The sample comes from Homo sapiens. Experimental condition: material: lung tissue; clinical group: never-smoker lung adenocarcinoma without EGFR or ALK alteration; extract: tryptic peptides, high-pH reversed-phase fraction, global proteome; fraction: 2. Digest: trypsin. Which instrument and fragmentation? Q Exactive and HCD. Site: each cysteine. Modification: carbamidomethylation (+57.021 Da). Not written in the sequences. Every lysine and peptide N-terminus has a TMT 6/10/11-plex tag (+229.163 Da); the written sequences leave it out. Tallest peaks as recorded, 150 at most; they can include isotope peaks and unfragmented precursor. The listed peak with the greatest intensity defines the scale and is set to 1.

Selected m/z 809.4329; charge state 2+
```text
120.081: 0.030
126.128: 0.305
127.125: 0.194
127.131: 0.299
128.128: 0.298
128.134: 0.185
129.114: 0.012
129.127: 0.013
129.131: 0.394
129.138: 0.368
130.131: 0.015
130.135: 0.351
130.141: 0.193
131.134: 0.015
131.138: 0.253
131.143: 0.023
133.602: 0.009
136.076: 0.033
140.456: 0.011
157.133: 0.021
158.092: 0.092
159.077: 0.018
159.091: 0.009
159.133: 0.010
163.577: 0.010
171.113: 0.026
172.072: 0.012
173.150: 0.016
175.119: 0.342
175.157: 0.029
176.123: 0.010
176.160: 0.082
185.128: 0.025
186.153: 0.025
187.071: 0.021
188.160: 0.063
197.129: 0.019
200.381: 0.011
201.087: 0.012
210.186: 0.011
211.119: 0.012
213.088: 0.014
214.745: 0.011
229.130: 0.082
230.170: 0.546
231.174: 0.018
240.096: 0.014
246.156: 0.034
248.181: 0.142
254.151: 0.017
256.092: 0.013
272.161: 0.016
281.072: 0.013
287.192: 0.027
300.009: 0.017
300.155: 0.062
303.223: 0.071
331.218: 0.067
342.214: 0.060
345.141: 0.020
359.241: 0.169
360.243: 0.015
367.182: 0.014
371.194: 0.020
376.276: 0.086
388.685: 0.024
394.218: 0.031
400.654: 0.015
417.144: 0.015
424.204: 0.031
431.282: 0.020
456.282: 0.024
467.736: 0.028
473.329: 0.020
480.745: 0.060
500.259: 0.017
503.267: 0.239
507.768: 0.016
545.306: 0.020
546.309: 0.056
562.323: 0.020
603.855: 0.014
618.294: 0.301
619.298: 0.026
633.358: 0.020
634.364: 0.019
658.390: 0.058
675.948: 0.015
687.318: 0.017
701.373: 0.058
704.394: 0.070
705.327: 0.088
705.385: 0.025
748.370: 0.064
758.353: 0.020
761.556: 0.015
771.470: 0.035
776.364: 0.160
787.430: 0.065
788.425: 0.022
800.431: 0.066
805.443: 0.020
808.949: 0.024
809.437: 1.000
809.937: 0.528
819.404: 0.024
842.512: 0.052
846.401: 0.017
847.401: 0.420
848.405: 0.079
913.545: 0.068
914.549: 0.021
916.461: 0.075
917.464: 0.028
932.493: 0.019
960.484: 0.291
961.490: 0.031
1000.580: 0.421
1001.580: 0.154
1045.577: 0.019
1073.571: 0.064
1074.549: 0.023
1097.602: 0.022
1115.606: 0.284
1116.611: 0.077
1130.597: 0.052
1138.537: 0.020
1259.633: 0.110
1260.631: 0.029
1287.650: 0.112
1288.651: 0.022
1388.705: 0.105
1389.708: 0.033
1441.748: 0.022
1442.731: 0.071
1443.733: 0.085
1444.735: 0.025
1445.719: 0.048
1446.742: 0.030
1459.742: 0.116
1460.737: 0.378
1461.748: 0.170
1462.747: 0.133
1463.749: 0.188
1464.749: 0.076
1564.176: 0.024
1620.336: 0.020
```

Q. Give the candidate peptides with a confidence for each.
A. TGDDSAALLGELAR
Confidence: confident, 99%
Not ruled out: n/a

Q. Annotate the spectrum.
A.
mz,ion
809.437,parent^2+
230.170,tag ion
809.937,parent^2+ 13C
1000.580,y10
847.401,b7
129.131,reporter ion
129.138,reporter ion
130.135,reporter ion
175.119,y1
126.128,reporter ion
618.294,b4
127.131,reporter ion
128.128,reporter ion
960.484,b8
1115.606,y11
131.138,reporter ion
503.267,b3
127.125,reporter ion
130.141,reporter ion
128.134,reporter ion
359.241,y3
776.364,b6
1001.580,y10 13C
1287.650,y13
1259.633,b11
158.092,y1-NH3
705.327,b5
229.130,y2-NH3
848.405,b7 13C
1116.611,y11 13C
303.223,a1
913.545,y9
331.218,b1
800.431,parent-H2O^2+
748.370,a6
1073.571,b9
300.155,int(LGE)
342.214,y3-NH3
658.390,y6
1130.597,b10
842.512,y8
771.470,y7
246.156,y2
961.490,b8 13C
1260.631,b11 13C
171.113,int(LG)
619.298,b4 13C
185.128,int(AL)
819.404,a7
131.143,reporter ion
1288.651,y13 13C
1097.602,y11-H2O
914.549,y9 13C
187.071,int(GE)
157.133,int(AL-CO)
371.194,int(GELA)
758.353,b6-H2O
345.141,int(DSAA)
545.306,y5
932.493,a8
1045.577,a9
231.174,tag ion 13C
159.077,int(SA)
687.318,b5-H2O
131.134,reporter ion
360.243,y3 13C
130.131,reporter ion
129.127,reporter ion
129.114,R immonium
176.123,y1 13C

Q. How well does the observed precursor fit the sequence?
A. The deviation from the calculated m/z of 809.4359 is -3.7 ppm.

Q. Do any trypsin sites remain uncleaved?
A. There are none.